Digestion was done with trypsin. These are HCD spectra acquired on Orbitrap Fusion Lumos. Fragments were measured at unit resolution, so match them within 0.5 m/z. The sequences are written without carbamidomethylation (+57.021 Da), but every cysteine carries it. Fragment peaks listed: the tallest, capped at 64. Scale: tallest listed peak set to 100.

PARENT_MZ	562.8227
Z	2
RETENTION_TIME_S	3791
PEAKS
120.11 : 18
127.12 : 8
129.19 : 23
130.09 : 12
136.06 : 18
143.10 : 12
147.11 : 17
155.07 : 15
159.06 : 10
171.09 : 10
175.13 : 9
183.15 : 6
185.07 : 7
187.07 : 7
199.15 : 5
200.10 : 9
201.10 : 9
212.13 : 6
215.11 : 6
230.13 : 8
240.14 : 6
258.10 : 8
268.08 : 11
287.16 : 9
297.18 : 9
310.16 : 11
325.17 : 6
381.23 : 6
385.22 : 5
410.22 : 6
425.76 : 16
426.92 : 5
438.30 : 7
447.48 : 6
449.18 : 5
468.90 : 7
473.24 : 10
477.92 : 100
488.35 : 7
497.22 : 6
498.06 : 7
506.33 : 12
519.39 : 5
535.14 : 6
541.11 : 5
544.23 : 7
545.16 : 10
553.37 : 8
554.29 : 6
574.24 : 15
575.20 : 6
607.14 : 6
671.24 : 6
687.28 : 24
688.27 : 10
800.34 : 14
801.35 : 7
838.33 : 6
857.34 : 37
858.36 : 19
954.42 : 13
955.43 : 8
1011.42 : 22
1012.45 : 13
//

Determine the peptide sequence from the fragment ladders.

The neutral mass calculated from the precursor m/z 562.8227 and charge 2+ is 1123.631 Da.

In the y series, reading runs from the C-terminus and begins at water plus a proton (19.018):
y1 147.11: +128.09 = K/Q
y2 310.16: +163.05 = Y
y3 473.24: +163.08 = Y
y4 574.24: +101.00 = T
y5 687.28: +113.04 = L/I
y6 800.34: +113.06 = L/I
y7 857.34: +57.00 = G
y8 954.42: +97.08 = P
y9 1011.42: +57.00 = G
The whole peptide (MH+) lies 113.22 above the last y ion, matching L/I

b ions, from the N-terminus, starting at a proton (1.007):
b2 171.09: +170.08 = a mass that would fit A + V, or G + L/I
b3 268.08: +96.99 = P
b4 325.17: +57.09 = G
b5 438.30: +113.13 = L/I

The spectrum is assigned to LGPGLLTYYK, calculated mass 1123.628 Da. These steps cannot tell L from I or K from Q.

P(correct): 0.99
Matched peaks:
136.06  Imm-Y
143.10  a2
147.11  y1
171.09  b2
240.14  a3
268.08  b3
297.18  a4
310.16  y2
325.17  b4
410.22  a5
438.30  b5
473.24  y3
477.92  y8++
506.33  y9++
574.24  y4
575.20  y4 13C
687.28  y5
688.27  y5 13C
800.34  y6
801.35  y6 13C
857.34  y7
858.36  y7 13C
954.42  y8
955.43  y8 13C
1011.42  y9
1012.45  y9 13C